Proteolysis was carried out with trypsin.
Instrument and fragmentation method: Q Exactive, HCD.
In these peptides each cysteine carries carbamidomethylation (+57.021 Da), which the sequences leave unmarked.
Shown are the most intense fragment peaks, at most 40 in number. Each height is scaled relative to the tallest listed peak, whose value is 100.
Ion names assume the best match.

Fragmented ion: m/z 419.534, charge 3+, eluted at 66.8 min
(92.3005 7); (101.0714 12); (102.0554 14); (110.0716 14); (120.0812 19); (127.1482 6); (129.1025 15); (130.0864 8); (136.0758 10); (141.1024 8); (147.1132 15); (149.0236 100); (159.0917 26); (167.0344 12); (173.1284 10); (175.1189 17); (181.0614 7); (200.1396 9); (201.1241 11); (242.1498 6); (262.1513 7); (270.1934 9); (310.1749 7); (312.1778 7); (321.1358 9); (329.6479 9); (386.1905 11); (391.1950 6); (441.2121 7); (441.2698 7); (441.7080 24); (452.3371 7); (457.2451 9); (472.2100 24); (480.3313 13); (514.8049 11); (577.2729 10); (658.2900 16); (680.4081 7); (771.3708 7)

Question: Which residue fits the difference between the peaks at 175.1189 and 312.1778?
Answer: Spacing 137.0589 -> histidine (H), residue mass 137.0589.

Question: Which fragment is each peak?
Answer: y_1 +R 175.12, y_2 +H 312.18, y_3 +C 472.21, y_4 +W 658.29, y_4 2+ 329.65, y_5 +L 771.37, y_5 2+ 386.19, y_4-NH3 2+ 321.14, y_6-NH3 2+ 441.71, a_1 102.06, imm(Q) 101.07, imm(H) 110.07, imm(W) 159.09

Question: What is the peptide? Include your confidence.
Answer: EDLQLWCHR
Match confidence: very high, 99%

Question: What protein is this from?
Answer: Lysocardiolipin acyltransferase 1 (Lclat1, Q3UN02), residues 260 to 268.